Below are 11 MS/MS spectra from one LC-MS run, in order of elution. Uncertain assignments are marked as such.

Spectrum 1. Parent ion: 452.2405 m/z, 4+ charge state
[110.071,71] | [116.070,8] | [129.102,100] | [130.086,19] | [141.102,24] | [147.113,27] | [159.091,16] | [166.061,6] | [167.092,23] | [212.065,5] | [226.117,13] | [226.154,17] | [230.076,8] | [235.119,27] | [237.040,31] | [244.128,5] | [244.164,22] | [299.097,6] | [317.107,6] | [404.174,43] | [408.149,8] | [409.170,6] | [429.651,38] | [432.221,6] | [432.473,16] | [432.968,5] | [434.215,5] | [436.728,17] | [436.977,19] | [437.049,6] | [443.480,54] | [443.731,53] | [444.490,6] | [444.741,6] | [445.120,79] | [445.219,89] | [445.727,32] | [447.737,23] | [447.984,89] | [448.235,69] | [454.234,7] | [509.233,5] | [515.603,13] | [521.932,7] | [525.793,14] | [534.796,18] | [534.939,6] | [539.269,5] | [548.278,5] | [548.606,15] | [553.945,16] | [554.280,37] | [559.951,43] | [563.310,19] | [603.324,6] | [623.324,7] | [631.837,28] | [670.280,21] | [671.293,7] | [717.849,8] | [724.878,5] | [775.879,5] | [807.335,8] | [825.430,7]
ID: KDNSVH[Carbamidomethyl]WERPQKPK
Posterior probability: 0.40
Next best: KDNSVHWE[Carbamidomethyl]RPQKPK (prob. 0.25); KDNSVHWERPQK[Carbamidomethyl]PK (prob. 0.05)
Measured neutral mass: 1804.933 Da
Assigned peaks (best match): 110.071 [immonium H], 129.102 [y1-18], 130.086 [y1-17], 147.113 [y1], 159.091 [immonium W], 226.117 [b2-18], 226.154 [y2-18], 244.128 [b2], 244.164 [y2], 299.097 [int(DNS-18)], 317.107 [int(DNS)], 447.737 [parent-18^4], 447.984 [parent-17^4], 448.235 [parent-17^4 M+1], 525.793 [y8-18^2], 534.796 [y8^2], 553.945 [b13^3], 559.951 [y13^3], 623.324 [y9-17^2], 631.837 [y9^2], 717.849 [b11^2], 724.878 [y11^2]

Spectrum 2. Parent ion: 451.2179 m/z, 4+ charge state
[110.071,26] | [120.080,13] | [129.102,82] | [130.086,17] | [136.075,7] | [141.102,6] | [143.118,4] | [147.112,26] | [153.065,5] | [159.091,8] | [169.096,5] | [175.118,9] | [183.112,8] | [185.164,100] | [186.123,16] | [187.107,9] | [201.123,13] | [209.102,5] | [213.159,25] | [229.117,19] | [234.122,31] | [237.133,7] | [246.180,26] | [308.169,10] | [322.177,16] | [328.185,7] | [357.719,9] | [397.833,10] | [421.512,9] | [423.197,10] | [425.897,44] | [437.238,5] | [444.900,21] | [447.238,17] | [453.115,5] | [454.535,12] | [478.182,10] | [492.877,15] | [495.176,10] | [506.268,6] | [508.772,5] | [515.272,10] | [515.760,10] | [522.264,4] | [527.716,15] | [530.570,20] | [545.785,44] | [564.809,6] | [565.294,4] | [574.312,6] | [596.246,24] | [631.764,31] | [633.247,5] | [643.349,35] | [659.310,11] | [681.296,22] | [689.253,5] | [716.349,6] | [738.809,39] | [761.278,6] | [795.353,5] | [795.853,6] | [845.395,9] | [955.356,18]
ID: LVLDVAHVH[Carbamidomethyl]EHC[Carbamidomethyl]C[Carbamidomethyl]R
Posterior probability: 0.45
Next best: LVLDVAHVHEH[Carbamidomethyl]C[Carbamidomethyl]C[Carbamidomethyl]R (prob. 0.25)
Measured neutral mass: 1800.842 Da
Assigned peaks (best match): 110.071 [immonium H], 175.118 [y1], 185.164 [a2], 213.159 [b2], 308.169 [int(VAH)], 328.185 [int(VLD)], 397.833 [y8^3], 421.512 [y9^3], 423.197 [int(VH[Carbamidomethyl]E)], 454.535 [y10^3], 478.182 [y6^2], 492.877 [y11^3], 495.176 [y3], 527.716 [y7^2], 530.570 [y12^3], 596.246 [y8^2], 631.764 [y9^2], 681.296 [y10^2], 738.809 [y11^2], 761.278 [y5], 795.353 [y12^2], 795.853 [y12^2 M+1], 955.356 [y6]

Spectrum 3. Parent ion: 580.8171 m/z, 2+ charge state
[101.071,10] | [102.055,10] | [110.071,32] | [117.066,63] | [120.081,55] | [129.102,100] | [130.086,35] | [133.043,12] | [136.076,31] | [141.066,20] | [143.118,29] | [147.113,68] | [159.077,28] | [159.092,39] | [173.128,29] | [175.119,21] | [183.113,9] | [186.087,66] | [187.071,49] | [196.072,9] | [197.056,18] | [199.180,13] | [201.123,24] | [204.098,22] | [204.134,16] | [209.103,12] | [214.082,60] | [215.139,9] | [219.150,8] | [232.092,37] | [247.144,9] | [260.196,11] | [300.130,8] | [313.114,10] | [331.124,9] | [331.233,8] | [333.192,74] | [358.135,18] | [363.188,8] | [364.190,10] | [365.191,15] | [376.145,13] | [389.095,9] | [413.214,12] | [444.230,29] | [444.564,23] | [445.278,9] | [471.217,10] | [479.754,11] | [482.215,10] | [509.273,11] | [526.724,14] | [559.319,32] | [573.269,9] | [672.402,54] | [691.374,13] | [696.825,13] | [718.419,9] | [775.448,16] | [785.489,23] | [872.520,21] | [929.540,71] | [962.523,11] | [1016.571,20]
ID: [Carbamidomethyl]-SSGSLLNNAIK
Posterior probability: 0.85
Matched intensity: 45%
Bond coverage: 10 of 10
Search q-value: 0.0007
Measured neutral mass: 1159.620 Da
Residues the ladder does not order: none
Assigned peaks: 117.066 [a1], 129.102 [y1-18], 130.086 [y1-17], 147.113 [y1], 204.098 [a2], 214.082 [b2-18], 232.092 [b2], 260.196 [y2], 300.130 [int(NNA)], 331.233 [y3], 358.135 [b4-18], 376.145 [b4], 413.214 [int(LNNA)], 445.278 [y4], 471.217 [b5-18], 559.319 [y5], 672.402 [y6], 785.489 [y7], 872.520 [y8], 929.540 [y9], 1016.571 [y10]

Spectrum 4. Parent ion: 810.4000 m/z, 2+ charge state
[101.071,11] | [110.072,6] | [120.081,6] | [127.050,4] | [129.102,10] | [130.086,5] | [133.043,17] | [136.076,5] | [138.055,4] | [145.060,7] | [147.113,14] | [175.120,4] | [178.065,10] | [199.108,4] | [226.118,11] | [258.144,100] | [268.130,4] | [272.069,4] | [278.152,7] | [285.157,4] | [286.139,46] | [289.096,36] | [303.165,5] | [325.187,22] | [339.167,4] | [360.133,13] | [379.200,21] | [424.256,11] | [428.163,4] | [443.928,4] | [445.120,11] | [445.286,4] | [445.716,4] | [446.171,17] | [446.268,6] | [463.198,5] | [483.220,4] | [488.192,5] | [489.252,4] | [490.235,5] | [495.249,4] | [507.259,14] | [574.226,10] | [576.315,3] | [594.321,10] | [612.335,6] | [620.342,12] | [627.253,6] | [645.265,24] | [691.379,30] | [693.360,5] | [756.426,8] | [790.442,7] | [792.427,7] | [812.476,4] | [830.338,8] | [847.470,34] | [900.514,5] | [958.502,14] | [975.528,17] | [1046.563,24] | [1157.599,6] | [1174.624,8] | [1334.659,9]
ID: [Carbamidomethyl]-DLC[Carbamidomethyl]QAQGVALQTMK
Posterior probability: 0.65
Next best: D[Carbamidomethyl]LC[Carbamidomethyl]QAQGVALQTMK (prob. 0.05)
Measured neutral mass: 1618.785 Da
Assigned peaks (best match): 101.071 [immonium Q], 129.102 [y1-18], 130.086 [y1-17], 133.043 [immonium C(cam)], 145.060 [a1], 147.113 [y1], 258.144 [a2], 268.130 [b2-18], 278.152 [y2], 285.157 [int(QGV)], 286.139 [b2], 289.096 [int(C[Carbamidomethyl]Q)], 360.133 [int(C[Carbamidomethyl]QA)], 379.200 [y3], 428.163 [b3-18], 446.171 [b3], 488.192 [int(C[Carbamidomethyl]QAQ)], 489.252 [y4-18], 490.235 [y4-17], 507.259 [y4], 574.226 [b4], 620.342 [y5], 627.253 [b5-18], 645.265 [b5], 691.379 [y6], 790.442 [y7], 830.338 [b7], 847.470 [y8], 958.502 [y9-17], 975.528 [y9], 1046.563 [y10], 1157.599 [y11-17], 1174.624 [y11], 1334.659 [y12]

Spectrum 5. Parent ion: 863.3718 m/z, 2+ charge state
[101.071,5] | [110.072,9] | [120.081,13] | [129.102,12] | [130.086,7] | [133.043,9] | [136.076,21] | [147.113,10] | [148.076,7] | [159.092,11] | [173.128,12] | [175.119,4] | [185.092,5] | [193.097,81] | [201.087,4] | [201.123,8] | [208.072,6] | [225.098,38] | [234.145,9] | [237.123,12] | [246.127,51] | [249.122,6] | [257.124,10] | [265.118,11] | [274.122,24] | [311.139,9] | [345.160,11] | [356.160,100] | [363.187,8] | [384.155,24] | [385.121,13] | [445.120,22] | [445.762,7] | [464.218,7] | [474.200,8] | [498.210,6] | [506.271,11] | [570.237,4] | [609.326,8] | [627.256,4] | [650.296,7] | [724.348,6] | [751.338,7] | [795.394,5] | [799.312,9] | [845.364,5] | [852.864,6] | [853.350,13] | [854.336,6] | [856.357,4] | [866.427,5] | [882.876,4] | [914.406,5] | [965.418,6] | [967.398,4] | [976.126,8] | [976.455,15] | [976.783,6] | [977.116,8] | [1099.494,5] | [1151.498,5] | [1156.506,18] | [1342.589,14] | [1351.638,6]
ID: [Carbamidomethyl]-YYWGGQYTWDMAK
Posterior probability: 0.70
Measured neutral mass: 1724.729 Da
Assigned peaks: 101.071 [immonium Q], 129.102 [y1-18], 130.086 [y1-17], 136.076 [immonium Y], 147.113 [y1], 159.092 [immonium W], 193.097 [a1], 201.123 [y2-17], 237.123 [int(YT-28)], 265.118 [int(YT)], 356.160 [a2], 384.155 [b2], 464.218 [y4], 570.237 [b3], 627.256 [b4], 650.296 [y5], 751.338 [y6], 914.406 [y7], 1099.494 [y9], 1156.506 [y10], 1342.589 [y11]

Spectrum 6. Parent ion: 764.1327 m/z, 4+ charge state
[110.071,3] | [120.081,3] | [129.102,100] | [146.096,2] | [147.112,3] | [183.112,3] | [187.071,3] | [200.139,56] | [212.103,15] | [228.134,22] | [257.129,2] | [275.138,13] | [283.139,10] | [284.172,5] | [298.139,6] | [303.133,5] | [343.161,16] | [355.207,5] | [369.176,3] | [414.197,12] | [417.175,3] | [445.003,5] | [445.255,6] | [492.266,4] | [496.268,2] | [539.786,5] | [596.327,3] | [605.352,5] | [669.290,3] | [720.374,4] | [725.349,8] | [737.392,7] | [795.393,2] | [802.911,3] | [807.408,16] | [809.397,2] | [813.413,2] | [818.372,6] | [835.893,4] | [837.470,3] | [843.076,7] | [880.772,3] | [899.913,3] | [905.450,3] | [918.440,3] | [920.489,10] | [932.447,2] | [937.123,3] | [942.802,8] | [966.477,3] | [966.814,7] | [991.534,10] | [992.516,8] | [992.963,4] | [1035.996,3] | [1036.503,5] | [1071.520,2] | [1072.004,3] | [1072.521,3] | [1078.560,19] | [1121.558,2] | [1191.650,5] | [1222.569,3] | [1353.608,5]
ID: [Carbamidomethyl]-VADALTNAVAHVDDMPNALSALSDLHAHK
Posterior probability: 0.65
Measured neutral mass: 3052.502 Da
Assigned peaks: 110.071 [immonium H], 129.102 [a1], 147.112 [y1], 187.071 [int(AD)], 200.139 [a2], 212.103 [int(PN)], 228.134 [b2], 283.139 [int(PNA)], 284.172 [y2], 343.161 [b3], 355.207 [y3], 414.197 [b4], 492.266 [y4], 496.268 [y9^2], 539.786 [y10^2], 596.327 [y11^2], 605.352 [y5], 720.374 [y6], 725.349 [b14^2], 737.392 [y14^2], 795.393 [b8-18], 802.911 [y15^2], 807.408 [y7], 809.397 [y23^3], 813.413 [b8], 843.076 [y24^3], 880.772 [y25^3], 920.489 [y8], 942.802 [y27^3], 966.477 [y28^3], 966.814 [y28^3 M+1], 991.534 [y9], 1035.996 [y19^2], 1036.503 [y19^2 M+1], 1071.520 [y20^2], 1078.560 [y10], 1191.650 [y11]

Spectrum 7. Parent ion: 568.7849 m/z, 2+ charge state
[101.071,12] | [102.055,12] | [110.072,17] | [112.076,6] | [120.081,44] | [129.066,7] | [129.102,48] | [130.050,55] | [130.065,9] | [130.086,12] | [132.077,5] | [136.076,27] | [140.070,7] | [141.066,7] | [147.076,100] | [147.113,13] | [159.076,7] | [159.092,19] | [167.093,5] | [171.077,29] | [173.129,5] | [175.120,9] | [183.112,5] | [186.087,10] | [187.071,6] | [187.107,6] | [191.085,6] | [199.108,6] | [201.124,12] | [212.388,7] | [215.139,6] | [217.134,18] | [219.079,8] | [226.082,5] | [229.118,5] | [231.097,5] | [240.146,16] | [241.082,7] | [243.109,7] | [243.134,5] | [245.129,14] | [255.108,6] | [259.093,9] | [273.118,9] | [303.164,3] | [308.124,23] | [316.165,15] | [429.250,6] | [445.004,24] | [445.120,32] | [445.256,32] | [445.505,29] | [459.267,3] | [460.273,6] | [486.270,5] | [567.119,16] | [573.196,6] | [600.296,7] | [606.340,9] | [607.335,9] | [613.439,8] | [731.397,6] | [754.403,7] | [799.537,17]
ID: EEFPFALGVQ
Posterior probability: 0.30
Measured neutral mass: 1135.555 Da
Assigned peaks: 101.071 [immonium Q], 102.055 [a1], 120.081 [immonium F], 129.066 [y1-18], 130.050 [y1-17], 147.076 [y1], 229.118 [y2-17], 231.097 [a2], 241.082 [b2-18], 259.093 [b2], 303.164 [y3], 316.165 [int(PFA)], 429.250 [int(PFAL)], 486.270 [int(PFALG)], 731.397 [y7]

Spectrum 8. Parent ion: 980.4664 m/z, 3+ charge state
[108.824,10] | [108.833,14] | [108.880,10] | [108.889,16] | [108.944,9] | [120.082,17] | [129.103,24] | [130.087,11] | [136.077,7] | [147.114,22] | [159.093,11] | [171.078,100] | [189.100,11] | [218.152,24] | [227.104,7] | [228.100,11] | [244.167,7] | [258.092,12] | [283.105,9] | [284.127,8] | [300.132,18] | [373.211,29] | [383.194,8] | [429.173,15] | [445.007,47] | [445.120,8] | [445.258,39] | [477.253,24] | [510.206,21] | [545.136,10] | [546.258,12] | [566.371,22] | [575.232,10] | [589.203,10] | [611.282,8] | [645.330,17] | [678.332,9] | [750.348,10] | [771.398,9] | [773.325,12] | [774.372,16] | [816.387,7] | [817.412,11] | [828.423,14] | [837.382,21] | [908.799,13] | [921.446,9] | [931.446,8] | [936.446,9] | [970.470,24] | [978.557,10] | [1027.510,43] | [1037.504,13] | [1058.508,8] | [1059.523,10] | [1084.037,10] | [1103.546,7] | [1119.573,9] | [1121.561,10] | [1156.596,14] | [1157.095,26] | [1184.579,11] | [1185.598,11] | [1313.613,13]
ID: [Carbamidomethyl]-NQEC[Carbamidomethyl]IALPENIC[Carbamidomethyl]GIGWHLVGNSC[Carbamidomethyl]LK
Posterior probability: 0.35
Measured neutral mass: 2938.377 Da
Assigned peaks: 129.103 [y1-18], 130.087 [y1-17], 147.114 [y1], 159.093 [immonium W], 283.105 [b2-17], 300.132 [b2], 429.173 [b3], 589.203 [b4], 678.332 [y6], 773.325 [b6], 970.470 [y17-17^2], 1027.510 [y18^2], 1084.037 [y19^2], 1119.573 [y20^2]

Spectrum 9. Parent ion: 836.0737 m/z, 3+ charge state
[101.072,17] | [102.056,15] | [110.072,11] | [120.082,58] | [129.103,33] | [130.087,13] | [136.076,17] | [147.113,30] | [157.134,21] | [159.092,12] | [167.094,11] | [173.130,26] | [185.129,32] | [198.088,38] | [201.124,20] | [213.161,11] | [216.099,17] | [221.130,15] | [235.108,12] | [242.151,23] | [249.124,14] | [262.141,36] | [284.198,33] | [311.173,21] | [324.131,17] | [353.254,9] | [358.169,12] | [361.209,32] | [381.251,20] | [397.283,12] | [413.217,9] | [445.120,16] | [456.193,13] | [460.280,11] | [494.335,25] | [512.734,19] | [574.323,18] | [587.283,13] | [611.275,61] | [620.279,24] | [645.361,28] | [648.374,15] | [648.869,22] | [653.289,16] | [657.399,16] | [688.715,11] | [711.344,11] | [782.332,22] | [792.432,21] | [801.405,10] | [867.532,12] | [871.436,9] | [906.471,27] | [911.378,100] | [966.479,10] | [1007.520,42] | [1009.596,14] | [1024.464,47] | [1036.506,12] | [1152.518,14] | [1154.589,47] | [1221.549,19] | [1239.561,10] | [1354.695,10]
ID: H[Carbamidomethyl]ELTDEELQSLFTNFANVVDK
Posterior probability: 0.50
Next best: HE[Carbamidomethyl]LTDEELQSLFTNFANVVDK (prob. 0.15); [Carbamidomethyl]-HELTDEELQSLFTNFANVVDK (prob. 0.10)
Measured neutral mass: 2505.199 Da
Assigned peaks (best match): 101.072 [immonium Q], 102.056 [immonium E], 110.072 [immonium H], 120.082 [immonium F], 129.103 [y1-18], 130.087 [y1-17], 147.113 [y1], 167.094 [a1], 173.130 [int(SL-28)], 198.088 [int(QS-18)], 201.124 [int(SL)], 216.099 [int(QS)], 221.130 [int(FT-28)], 242.151 [int(LQ)], 249.124 [int(FT)], 262.141 [y2], 324.131 [b2], 361.209 [y3], 456.193 [b7^2], 460.280 [y4], 512.734 [b8^2], 574.323 [y5], 611.275 [b10-18^2], 620.279 [b10^2], 645.361 [y6], 653.289 [b5], 782.332 [b6], 792.432 [y7], 906.471 [y8], 911.378 [b7], 1007.520 [y9], 1024.464 [b8], 1152.518 [b9], 1154.589 [y10], 1221.549 [b10-18], 1239.561 [b10], 1354.695 [y12]

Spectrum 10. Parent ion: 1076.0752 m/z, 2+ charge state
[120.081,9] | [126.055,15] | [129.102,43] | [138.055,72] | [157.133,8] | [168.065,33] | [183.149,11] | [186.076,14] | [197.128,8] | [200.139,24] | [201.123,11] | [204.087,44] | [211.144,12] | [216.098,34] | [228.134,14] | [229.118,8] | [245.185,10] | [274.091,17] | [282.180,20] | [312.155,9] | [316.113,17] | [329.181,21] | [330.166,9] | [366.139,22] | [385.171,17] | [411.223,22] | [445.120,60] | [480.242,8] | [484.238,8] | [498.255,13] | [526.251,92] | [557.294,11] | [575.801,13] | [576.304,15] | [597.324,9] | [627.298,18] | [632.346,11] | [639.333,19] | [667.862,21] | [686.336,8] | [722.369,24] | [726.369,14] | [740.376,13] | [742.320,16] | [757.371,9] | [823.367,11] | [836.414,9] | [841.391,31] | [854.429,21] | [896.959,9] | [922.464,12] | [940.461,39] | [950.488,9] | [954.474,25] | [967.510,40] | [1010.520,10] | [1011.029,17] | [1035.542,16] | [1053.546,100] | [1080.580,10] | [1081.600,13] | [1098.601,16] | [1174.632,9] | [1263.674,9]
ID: VPTADLEDVLPLAEDITNIL
Posterior probability: 0.90
Matched intensity: 39%
Bond coverage: 9 of 19
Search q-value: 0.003
Taxon: Homo sapiens
Measured neutral mass: 2150.136 Da
Peptide ends: one end was not made by the enzyme
Residues the ladder does not order: V1-P2, T3-D5, P11-L12, A13-N18
Assigned peaks: 197.128 [b2], 245.185 [y2], 282.180 [int(PLA)], 312.155 [int(DIT-18)], 316.113 [int(AED)], 329.181 [int(ITN)], 330.166 [int(DIT)], 385.171 [int(PTAD)], 411.223 [int(PLAE)], 484.238 [b5], 498.255 [int(PTADL)], 526.251 [int(PLAED)], 597.324 [b6], 627.298 [int(PTADLE)], 639.333 [int(PLAEDI)], 726.369 [b7], 841.391 [b8], 940.461 [b9], 1035.542 [b10-18], 1053.546 [b10], 1098.601 [y10], 1263.674 [b12]

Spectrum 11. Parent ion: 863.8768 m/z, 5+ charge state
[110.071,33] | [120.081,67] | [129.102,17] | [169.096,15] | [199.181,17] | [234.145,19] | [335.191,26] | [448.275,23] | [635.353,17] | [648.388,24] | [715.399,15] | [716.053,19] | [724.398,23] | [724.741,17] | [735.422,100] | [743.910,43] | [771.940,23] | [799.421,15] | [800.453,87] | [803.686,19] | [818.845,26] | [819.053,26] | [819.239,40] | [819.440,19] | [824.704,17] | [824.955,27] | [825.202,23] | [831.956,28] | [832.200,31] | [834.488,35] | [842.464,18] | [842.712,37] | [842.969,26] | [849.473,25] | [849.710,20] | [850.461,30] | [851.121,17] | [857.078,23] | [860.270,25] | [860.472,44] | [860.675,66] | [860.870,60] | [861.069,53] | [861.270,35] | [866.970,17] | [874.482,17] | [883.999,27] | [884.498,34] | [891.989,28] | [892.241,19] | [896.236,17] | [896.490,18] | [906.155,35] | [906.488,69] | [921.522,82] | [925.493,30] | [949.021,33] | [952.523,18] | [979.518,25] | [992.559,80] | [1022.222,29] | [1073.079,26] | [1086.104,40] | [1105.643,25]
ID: LLSHC[Carbamidomethyl]LLVTLAAH[Carbamidomethyl]LPAEFTPAVHASLDKFLASVSTVLTSK
Posterior probability: 0.15
Next best: LLSH[Carbamidomethyl]C[Carbamidomethyl]LLVTLAAHLPAEFTPAVHASLDKFLASVSTVLTSK (prob. 0.15); [Carbamidomethyl]-LLSHC[Carbamidomethyl]LLVTLAAHLPAEFTPAVHASLDKFLASVSTVLTSK (prob. 0.10)
Measured neutral mass: 4314.348 Da
Assigned peaks (best match): 110.071 [immonium H], 120.081 [immonium F], 129.102 [y1-18], 169.096 [int(PA)], 199.181 [a2], 234.145 [y2], 335.191 [y3], 448.275 [y4], 635.353 [y18^3], 648.388 [y6], 724.398 [y21^3], 735.422 [y7], 743.910 [b13^2], 800.453 [b14^2], 834.488 [y8], 850.461 [b23^3], 860.270 [parent-18^5], 860.472 [parent-17^5], 860.675 [parent-17^5 M+1], 860.870 [parent-17^5 M+2], 861.069 [parent-17^5 M+3], 883.999 [y17^2], 884.498 [b16^2], 906.155 [y26^3], 906.488 [y26^3 M+1], 921.522 [y9], 949.021 [b17^2], 952.523 [y18^2], 992.559 [y10], 1073.079 [b19^2], 1086.104 [y21^2], 1105.643 [y11]

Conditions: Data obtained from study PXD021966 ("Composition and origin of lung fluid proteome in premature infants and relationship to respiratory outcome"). Organism of origin: Homo sapiens. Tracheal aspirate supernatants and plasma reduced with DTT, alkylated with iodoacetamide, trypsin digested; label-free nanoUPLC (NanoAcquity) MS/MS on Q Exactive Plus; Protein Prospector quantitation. Sample conditions: material: blood plasma; clinical group: intubated premature infant with lung injury. Proteins were digested with trypsin. The peptide ions were fragmented by HCD.